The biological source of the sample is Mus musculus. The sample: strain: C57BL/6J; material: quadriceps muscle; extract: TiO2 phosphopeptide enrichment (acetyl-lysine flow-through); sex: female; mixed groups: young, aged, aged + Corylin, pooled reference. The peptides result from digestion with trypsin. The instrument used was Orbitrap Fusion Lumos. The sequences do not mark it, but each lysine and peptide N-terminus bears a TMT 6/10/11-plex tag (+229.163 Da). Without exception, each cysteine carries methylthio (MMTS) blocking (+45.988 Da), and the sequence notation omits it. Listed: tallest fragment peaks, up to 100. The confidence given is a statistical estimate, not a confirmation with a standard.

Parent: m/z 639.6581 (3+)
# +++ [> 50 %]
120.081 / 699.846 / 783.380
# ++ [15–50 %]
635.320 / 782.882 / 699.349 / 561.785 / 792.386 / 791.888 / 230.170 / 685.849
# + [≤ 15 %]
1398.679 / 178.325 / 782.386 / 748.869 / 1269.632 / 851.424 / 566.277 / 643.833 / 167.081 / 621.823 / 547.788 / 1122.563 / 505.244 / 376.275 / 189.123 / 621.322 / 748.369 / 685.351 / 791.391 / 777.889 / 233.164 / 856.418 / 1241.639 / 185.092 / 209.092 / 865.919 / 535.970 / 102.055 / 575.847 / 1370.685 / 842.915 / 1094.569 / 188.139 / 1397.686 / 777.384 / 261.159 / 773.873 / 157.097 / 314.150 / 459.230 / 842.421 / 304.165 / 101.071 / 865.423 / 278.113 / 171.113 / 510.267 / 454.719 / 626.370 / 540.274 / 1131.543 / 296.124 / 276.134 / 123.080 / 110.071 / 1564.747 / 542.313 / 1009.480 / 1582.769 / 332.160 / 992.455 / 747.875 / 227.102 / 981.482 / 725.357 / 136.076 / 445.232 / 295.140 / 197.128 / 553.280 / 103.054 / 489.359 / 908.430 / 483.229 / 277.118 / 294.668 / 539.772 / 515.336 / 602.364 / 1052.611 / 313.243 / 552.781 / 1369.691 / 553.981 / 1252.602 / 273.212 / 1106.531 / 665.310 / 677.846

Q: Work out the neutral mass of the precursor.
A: 1915.952 Da, obtained as 3 × (m/z − 1.00728).

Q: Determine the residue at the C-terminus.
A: The residue is glycine (G).

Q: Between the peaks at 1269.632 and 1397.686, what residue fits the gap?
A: Here the gap is 128.054, a match for glutamine (Q) with its residue mass of 128.059.

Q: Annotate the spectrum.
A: y2 +IG = 189.12, b5 = 908.43, b5(2+) = 454.72, b6 +T = 1009.48, b6(2+) = 505.24, b7 +L = 1122.56, b7(2+) = 561.79, b8 +F = 1269.63, b8(2+) = 635.32, b9 +Q = 1397.69, b9(2+) = 699.35, b10(2+) +P = 747.88, b11(2+) +S = 791.39, y2-18 = 171.11, b3-17 = 665.31, b6-17 = 992.46, b7-18(2+) = 552.78, b8-17 = 1252.60, b11-17 = 1564.75, b11-18(2+) = 782.39, b11-17(2+) = 782.88, b12-17(2+) = 856.42, a6 = 981.48, a7 = 1094.57, a8 = 1241.64, a9 = 1369.69, PSF-18 internal = 314.15, PSF internal = 332.16, Q immonium = 101.07, E immonium = 102.06, F immonium = 120.08, tag ion = 230.17, b7-18(2+) isotope = 553.28, b11-17(2+) isotope = 783.38

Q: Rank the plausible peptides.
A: FRCPETLFQPSFIG
Confidence: 99%
Not ruled out: nothing close

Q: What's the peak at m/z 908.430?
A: Identity of m/z 908.430: b5 - the first 5 residues (FRCPE), charge 1+.

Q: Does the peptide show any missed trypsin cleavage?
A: Yes; the enzyme missed 1, after R2.

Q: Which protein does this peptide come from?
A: Actin, alpha skeletal muscle (Acta1, P68134), residues 257 to 270 (shared; other genes: 4).

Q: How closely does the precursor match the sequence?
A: The theoretical value, m/z 639.6582, yields a relative error of -0.1 ppm.